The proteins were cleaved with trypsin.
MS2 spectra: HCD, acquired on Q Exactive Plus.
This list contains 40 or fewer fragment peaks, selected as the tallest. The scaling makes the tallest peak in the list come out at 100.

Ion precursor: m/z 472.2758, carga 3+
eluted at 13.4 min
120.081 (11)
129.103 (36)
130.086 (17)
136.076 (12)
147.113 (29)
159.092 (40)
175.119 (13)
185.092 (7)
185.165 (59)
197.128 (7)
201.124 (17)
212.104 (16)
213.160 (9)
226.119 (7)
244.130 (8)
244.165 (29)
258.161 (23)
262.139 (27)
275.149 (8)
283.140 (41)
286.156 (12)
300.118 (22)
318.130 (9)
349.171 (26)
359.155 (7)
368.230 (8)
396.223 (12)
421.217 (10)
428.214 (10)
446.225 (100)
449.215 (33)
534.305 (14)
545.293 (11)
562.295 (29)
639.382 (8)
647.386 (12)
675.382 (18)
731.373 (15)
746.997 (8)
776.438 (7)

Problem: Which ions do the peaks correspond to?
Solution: 283.140 int PNA, 129.103 y(1)-H2O, 449.215 b(3), 147.113 y(1), 562.295 b(4), 244.165 y(2), 675.382 b(5), 130.086 y(1)-NH3, 534.305 a(4), 647.386 a(5), 396.223 int PNAI, 136.076 imm(Y), 421.217 a(3), 639.382 y(6)

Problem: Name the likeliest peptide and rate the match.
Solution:
#1 RYEILTPNAIPK (prob. 0.99)

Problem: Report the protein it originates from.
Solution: Myosin-10 (MYH10, P35580), residues 727 to 738 (shared; other genes: 1).

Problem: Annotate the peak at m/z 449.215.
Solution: m/z 449.215 is due to b(3), that is, the first 3 residues (RYE), charge 1+.

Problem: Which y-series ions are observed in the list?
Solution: y1, y2 and y6.

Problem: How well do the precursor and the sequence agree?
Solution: m/z (calc) = 472.2733; error = +5.3 ppm.